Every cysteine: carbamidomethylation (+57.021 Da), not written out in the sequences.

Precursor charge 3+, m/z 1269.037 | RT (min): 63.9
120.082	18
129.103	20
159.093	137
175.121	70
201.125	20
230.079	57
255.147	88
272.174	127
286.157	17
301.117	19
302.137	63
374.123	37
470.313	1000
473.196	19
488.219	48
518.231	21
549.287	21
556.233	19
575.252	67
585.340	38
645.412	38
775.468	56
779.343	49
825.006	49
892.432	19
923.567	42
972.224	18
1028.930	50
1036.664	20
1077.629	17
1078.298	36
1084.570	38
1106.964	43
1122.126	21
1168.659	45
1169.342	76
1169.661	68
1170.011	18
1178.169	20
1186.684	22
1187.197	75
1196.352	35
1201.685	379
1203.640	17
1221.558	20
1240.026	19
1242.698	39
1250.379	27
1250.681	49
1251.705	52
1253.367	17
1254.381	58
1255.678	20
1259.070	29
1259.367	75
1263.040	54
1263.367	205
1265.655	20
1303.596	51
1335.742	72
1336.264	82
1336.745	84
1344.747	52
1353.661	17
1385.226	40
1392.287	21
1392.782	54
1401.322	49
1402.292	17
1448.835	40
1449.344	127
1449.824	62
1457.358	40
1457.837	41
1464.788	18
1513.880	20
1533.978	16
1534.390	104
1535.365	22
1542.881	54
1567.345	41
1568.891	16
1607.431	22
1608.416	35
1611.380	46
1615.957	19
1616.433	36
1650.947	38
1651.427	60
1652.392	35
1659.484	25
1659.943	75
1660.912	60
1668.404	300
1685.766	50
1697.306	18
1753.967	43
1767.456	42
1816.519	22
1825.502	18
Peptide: SDVWSFGILLWEIYSFGRVPYPRIPLKDVVPR (90%)
Mods: none
Elemental formula: C184H274N44O44
Calculated monoisotopic mass: 3804.0556 Da
Intensity explained: 60%
Cleavages seen: 17 of 31
Protein match: Tyrosine-protein kinase CSK (CSK, P41240)
Position in protein: 367-398
Organism: Homo sapiens
Observed mass: 3804.089 Da
Matched peaks: 470.31: y4, 1201.69: y30 3+, 1668.40: b28 2+, 1263.37: precursor-NH3 3+, 159.09: immonium W, 272.17: y2, 1449.34: y24-NH3 2+ isotope, 255.15: y2-NH3, 1335.74: y22-NH3 2+, 175.12: y1, 575.25: b5, 302.14: b3, 775.47: y13 2+, 1263.04: precursor-H2O 3+, 1392.78: y23-NH3 2+ isotope, 779.34: b7, 825.01: y14 2+, 488.22: b4, 1168.66: y29 3+, 923.57: y8, 1767.46: b30 2+, 1385.23: b23 2+, 1457.36: y24 2+, 1448.84: y24-NH3 2+, 1242.70: y21-NH3 2+, 585.34: y5, 1650.95: y28-NH3 2+, 645.41: y11 2+, 1186.68: y20 2+, 1607.43: y27-NH3 2+, 1392.29: y23-NH3 2+, 1513.88: y25 2+, 1036.66: y9, 1178.17: y20-NH3 2+, 1240.03: y31 3+, 892.43: b8, 120.08: immonium F, 286.16: internal VW

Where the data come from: The sample is from Homo sapiens. Digested with trypsin. Fragmentation | HCD.